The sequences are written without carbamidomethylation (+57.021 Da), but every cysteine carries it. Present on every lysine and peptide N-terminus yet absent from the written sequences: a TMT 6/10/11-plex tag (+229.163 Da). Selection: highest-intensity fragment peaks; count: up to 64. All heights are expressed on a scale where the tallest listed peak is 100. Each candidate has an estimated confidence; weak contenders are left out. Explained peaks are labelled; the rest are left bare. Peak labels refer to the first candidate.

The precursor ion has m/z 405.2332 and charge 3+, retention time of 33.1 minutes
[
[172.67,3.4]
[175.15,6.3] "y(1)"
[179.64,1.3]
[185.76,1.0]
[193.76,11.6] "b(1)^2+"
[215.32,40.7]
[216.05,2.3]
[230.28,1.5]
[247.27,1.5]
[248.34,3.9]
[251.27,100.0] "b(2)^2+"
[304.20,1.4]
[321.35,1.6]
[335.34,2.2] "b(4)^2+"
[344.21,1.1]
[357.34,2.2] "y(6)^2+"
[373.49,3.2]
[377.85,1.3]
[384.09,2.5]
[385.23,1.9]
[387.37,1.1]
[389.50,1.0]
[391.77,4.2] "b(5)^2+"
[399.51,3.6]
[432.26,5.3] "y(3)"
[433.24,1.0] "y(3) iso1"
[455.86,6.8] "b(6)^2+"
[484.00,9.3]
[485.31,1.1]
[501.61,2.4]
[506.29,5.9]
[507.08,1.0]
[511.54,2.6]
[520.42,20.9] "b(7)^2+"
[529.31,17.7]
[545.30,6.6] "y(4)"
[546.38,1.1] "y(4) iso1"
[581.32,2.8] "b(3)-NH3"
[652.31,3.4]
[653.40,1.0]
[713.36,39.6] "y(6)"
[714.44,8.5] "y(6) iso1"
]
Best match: RDPALQER [confident]
Modifications: only the fixed ones
Elemental formula: C48[13C]4H89N16[15N]O16
Intensity explained: 65%
Backbone bonds with an ion: 6 of 7
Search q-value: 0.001
Species: Paratrimastix pyriformis
Neutral mass: 1212.678 Da

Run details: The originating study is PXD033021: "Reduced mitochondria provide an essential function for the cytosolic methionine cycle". The sample derives from Paratrimastix pyriformis. Recorded for this sample: material: cells; tmt channels: differential centrifugation subcellular fractions (LOPIT). Proteins were proteolysed with trypsin. Run on Orbitrap Fusion, fragmented with CID. Fragment m/z values are accurate only to about 0.5.